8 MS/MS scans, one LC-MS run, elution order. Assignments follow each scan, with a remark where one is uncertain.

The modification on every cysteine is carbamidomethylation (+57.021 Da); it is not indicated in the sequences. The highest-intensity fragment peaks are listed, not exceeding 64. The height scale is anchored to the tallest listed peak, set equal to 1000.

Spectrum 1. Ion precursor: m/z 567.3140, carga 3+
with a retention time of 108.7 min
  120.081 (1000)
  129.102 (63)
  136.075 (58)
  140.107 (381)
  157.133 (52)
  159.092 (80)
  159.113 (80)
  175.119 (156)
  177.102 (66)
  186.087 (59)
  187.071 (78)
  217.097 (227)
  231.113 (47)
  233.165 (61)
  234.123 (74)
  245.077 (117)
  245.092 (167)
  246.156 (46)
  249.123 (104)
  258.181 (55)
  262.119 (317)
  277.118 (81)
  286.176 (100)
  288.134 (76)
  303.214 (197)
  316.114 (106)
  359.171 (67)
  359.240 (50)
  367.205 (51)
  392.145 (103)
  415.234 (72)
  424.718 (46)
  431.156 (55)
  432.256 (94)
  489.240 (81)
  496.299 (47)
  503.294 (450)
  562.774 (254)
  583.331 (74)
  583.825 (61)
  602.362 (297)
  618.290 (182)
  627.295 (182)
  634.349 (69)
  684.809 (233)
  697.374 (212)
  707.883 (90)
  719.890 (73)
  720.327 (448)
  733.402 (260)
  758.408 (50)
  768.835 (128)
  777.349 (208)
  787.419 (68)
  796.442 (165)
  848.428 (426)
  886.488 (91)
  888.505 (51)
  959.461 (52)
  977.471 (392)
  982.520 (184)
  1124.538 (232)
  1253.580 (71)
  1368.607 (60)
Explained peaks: 175.119 = y1, 246.156 = y2, 359.240 = y3, 496.299 = y4, 583.331 = y5, 697.374 = y6, 796.442 = y7, 982.520 = y8, 583.825 = y9^2, 634.349 = y10^2, 707.883 = y11^2, 758.408 = y12^2, 286.176 = b2, 415.234 = b3-H2O, 886.488 = b6-H2O, 157.133 = a1, 258.181 = a2, 120.081 = Imm-F, 159.092 = Imm-W
Peptide candidates: {"K(prop)TFTK(prop)WVNSHLAR": "strong, 90%"}

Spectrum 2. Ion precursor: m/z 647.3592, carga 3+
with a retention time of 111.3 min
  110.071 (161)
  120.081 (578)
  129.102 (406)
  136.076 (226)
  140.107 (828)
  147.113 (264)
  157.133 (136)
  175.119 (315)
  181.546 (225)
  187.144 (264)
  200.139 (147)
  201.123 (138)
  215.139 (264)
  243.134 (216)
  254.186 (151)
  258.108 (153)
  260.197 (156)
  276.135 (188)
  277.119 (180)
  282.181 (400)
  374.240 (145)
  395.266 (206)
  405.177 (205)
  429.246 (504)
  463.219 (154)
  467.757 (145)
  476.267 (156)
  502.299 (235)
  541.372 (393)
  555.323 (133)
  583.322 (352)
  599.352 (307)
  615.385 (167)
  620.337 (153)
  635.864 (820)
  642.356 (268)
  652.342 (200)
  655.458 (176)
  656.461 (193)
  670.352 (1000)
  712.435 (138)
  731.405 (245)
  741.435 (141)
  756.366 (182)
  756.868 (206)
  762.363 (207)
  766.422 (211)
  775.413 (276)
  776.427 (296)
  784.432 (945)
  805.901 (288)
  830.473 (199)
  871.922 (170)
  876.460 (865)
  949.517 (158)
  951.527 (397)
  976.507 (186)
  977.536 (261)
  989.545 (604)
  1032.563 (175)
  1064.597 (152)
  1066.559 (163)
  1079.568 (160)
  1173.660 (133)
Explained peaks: 147.113 = y1, 260.197 = y2, 374.240 = y3, 502.299 = y4, 615.385 = y5, 775.413 = y6, 876.460 = y7, 989.545 = y8, 1173.660 = y9, 635.864 = y10^2, 583.322 = b5, 670.352 = b6, 951.527 = b8, 476.267 = b8^2, 129.102 = y1-H2O, 652.342 = b6-H2O, 467.757 = b8-NH3^2, 555.323 = a5, 642.356 = a6, 395.266 = internal PK(prop)L
Peptide candidates: {"REPSLSPK(prop)LTCLQNLK": "strong, 90%"}

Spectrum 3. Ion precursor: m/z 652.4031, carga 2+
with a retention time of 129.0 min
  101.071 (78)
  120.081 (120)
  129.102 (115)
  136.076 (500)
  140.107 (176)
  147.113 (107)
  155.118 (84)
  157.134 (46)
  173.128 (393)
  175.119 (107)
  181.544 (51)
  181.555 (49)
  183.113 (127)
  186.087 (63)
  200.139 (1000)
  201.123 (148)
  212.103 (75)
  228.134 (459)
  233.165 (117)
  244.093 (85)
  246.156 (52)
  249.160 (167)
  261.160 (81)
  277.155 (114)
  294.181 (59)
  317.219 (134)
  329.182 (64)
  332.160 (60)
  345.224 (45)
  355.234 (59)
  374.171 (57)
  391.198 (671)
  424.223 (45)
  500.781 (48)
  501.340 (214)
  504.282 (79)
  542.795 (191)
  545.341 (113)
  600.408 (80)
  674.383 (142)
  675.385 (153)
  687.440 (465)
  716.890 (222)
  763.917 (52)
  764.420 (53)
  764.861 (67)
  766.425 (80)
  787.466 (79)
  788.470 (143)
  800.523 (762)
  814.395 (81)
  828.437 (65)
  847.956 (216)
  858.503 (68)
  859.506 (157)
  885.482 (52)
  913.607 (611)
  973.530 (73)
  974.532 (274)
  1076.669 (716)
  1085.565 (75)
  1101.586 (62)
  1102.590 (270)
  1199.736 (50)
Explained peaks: 147.113 = y1, 317.219 = y3, 501.340 = y4, 600.408 = y5, 687.440 = y6, 800.523 = y7, 913.607 = y8, 1076.669 = y9, 228.134 = b2, 391.198 = b3, 504.282 = b4, 129.102 = y1-H2O, 374.171 = b3-NH3, 200.139 = a2, 173.128 = internal IS-CO, 183.113 = internal IS-H2O, 201.123 = internal IS, 249.160 = internal LY-CO, 277.155 = internal LY, 355.234 = internal K(prop)GI, 136.076 = Imm-Y
Peptide candidates: {"NLYIISVK(prop)GIK": "strong, 90%"}

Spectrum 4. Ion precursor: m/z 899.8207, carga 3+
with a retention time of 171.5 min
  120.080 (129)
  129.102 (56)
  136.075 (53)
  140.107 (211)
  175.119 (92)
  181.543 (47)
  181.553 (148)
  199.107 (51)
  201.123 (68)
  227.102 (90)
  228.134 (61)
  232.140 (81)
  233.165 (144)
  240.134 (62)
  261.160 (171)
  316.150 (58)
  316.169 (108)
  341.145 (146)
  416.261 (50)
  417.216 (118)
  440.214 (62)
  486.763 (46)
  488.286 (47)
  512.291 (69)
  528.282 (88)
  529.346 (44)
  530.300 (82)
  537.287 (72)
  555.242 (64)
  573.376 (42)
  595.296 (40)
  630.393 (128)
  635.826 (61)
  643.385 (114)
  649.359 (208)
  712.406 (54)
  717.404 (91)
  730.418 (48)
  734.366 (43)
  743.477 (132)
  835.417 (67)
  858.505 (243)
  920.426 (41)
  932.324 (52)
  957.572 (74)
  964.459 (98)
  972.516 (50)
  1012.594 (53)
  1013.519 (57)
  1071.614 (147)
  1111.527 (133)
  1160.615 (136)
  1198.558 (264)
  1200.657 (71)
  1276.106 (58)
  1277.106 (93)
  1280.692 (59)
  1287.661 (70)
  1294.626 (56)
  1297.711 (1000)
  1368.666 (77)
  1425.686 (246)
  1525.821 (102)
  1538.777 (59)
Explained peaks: 175.119 = y1, 232.140 = y2, 416.261 = y3, 529.346 = y4, 630.393 = y5, 743.477 = y6, 858.505 = y7, 957.572 = y8, 1071.614 = y9, 1200.657 = y10, 1297.711 = y11, 649.359 = y11^2, 1525.821 = y13, 316.169 = b2, 417.216 = b3, 530.300 = b4, 643.385 = b5, 730.418 = b6, 972.516 = b8, 486.763 = b8^2, 537.287 = b9^2, 1287.661 = b11, 1280.692 = y11-NH3, 512.291 = b4-H2O, 712.406 = b6-H2O, 528.282 = b9-H2O^2, 635.826 = b11-NH3^2, 199.107 = internal PE-CO, 201.123 = internal LS, 227.102 = internal PE, 316.150 = internal TVD, 341.145 = internal PEN, 440.214 = internal PENV, 555.242 = internal PENVD
Peptide candidates: {"MK(prop)TILSNQTVDIPENVDITLK(prop)GR": "strong, 90%"}

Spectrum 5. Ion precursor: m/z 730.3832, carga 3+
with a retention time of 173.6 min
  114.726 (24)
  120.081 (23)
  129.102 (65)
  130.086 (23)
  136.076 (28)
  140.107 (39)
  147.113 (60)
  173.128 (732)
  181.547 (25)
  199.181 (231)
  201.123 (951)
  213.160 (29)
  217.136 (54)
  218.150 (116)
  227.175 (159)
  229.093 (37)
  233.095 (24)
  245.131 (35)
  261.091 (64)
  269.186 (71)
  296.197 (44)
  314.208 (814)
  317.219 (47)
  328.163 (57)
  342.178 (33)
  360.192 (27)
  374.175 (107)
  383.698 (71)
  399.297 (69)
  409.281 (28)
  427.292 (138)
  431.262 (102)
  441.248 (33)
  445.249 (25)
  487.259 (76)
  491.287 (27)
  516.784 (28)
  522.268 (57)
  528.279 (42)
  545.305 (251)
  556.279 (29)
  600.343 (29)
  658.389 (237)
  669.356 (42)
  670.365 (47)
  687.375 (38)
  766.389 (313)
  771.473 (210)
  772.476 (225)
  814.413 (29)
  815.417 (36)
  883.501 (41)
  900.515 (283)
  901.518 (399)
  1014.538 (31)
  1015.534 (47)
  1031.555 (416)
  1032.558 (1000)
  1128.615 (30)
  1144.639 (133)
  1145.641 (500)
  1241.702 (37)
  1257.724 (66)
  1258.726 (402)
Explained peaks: -
Peptide candidates: unknown

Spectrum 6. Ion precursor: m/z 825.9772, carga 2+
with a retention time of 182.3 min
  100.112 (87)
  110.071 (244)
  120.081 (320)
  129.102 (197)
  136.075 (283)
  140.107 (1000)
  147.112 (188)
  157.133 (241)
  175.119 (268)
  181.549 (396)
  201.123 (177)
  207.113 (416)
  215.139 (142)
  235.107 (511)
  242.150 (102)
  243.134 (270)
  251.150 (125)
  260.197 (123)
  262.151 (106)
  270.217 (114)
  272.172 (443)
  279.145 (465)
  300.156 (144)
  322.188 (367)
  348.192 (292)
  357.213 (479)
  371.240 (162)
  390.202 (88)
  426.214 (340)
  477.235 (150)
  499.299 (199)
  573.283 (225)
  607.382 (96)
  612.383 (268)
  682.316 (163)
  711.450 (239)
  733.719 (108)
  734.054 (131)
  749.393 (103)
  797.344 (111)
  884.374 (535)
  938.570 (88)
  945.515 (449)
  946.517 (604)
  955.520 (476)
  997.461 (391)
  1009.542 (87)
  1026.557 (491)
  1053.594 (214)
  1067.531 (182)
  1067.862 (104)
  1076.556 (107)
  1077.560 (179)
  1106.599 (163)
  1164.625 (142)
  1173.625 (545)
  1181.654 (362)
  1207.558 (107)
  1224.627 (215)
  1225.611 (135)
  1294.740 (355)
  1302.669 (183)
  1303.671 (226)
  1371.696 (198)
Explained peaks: 147.112 = y1, 260.197 = y2, 607.382 = y5, 938.570 = y7, 1053.594 = y8, 1181.654 = y9, 1294.740 = y10, 357.213 = b3, 129.102 = y1-H2O, 1164.625 = y9-NH3, 348.192 = b6-H2O^2, 1026.557 = b8-H2O, 120.081 = Imm-F
Peptide candidates: {"TAK(prop)LQDFK(prop)SFLLK": "strong, 90%"}

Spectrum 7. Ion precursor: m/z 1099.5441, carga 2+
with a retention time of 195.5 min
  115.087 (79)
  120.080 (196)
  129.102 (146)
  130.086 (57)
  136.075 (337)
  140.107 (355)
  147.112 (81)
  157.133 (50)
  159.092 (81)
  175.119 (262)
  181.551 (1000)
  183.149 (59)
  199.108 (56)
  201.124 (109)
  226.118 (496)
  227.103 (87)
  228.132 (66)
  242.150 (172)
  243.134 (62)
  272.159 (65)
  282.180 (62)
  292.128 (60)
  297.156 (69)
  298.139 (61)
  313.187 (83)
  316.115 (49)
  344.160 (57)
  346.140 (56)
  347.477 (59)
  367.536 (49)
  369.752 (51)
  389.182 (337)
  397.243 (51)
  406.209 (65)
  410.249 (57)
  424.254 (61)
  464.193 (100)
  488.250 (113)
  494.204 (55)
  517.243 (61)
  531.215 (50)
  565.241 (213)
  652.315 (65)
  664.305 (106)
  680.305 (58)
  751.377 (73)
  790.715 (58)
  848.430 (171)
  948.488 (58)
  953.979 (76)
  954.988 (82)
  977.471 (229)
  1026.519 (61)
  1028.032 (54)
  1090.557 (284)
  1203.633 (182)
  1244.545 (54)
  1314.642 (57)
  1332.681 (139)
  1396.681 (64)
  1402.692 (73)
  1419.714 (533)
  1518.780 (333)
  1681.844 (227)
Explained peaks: 175.119 = y1, 464.193 = y3, 565.241 = y4, 664.305 = y5, 848.430 = y6, 977.471 = y7, 1090.557 = y8, 1203.633 = y9, 1332.681 = y10, 1419.714 = y11, 1518.780 = y12, 1681.844 = y13, 953.979 = y15^2, 292.128 = b3, 389.182 = b4, 517.243 = b5, 680.305 = b6, 1402.692 = y11-NH3, 751.377 = y12-NH3^2, 1026.519 = y16-H2O^2, 201.124 = internal VT, 226.118 = internal PQ, 243.134 = internal EI, 488.250 = internal PQYV, 136.075 = Imm-Y
Peptide candidates: {"AGYPQYVSEILEK(prop)VTCER": "strong, 90%"}

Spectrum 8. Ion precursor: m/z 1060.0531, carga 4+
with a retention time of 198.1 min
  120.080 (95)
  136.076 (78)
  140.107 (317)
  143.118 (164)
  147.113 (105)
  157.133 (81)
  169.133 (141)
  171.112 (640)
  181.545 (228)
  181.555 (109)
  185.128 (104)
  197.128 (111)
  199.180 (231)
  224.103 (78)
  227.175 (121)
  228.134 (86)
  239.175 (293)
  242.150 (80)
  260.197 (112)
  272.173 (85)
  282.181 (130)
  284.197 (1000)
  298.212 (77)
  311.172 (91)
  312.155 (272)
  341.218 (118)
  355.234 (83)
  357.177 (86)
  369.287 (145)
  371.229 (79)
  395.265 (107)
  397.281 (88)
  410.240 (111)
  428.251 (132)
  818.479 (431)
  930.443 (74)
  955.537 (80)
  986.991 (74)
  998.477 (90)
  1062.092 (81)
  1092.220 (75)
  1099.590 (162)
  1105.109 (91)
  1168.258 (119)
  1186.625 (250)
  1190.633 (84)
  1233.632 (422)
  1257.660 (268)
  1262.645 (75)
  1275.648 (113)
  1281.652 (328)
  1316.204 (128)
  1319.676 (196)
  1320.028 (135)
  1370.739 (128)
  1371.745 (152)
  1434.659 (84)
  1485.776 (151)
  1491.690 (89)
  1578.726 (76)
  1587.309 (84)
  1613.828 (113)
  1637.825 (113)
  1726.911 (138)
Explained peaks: 147.113 = y1, 228.134 = b2, 428.251 = b4, 955.537 = y17-H2O^2, 1062.092 = y19-H2O^2, 311.172 = b3-H2O, 312.155 = b3-NH3, 410.240 = b4-H2O, 120.080 = Imm-F
Peptide candidates: {"NLTVTETQDAVFTVELTHPNVKGVQWIKNGVVLESNEK": "very weak, 35%", "K(prop)LSDVSIDETLIGDVCVLEDMTVHLPIIEIRIVECR as its M+1 isotope": "very weak, 5%", "something unlisted": "weak, 60%"}

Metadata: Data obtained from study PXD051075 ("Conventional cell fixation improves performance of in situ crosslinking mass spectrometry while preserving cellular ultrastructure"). The study covers Escherichia coli and Homo sapiens. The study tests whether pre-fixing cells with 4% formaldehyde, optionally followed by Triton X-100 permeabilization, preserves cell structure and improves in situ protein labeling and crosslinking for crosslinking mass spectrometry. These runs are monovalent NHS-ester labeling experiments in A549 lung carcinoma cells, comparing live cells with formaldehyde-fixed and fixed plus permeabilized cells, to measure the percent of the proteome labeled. Recorded for this sample: strain: A549; material: cells; treatment: 4% formaldehyde fixation; dose: 1 mM labeling reagent; time: 30 min labeling; medium: Ham's F-12K with 10% FBS. Digest: trypsin. Instrument: Orbitrap Eclipse (fragmentation by HCD).